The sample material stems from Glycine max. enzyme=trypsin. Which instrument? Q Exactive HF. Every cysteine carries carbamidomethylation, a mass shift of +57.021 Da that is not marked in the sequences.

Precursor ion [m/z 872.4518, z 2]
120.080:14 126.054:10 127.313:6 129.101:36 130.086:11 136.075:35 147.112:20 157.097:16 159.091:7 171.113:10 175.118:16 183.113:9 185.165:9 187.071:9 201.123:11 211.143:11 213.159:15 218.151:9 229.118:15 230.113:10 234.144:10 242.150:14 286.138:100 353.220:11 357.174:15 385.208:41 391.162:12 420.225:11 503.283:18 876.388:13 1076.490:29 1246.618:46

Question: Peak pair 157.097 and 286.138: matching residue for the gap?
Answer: The spacing of 129.041 matches glutamate (E), whose residue mass is 129.043.

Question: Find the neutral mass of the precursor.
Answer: Mass (neutral) 1742.889 Da, computed as (m/z − 1.00728) × 2.

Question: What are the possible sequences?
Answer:
- VGEVIAVTVEDEGDIAK, very high

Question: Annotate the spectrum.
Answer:
286.14,b3
1246.62,y12
385.21,b4
129.10,a2
1076.49,y10
147.11,y1
503.28,y5
157.10,b2
229.12,EV internal
357.17,GDIA internal
213.16,VI internal
876.39,y8
201.12,y2-NH3
130.09,y1-NH3
171.11,AV internal
185.17,VI-CO internal
187.07,GE internal
218.15,y2

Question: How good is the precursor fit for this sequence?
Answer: m/z (calc) = 872.4542; error = -2.7 ppm.

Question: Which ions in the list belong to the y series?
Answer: y1, y2, y5, y8, y10 and y12.

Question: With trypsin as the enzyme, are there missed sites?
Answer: No missed cleavages.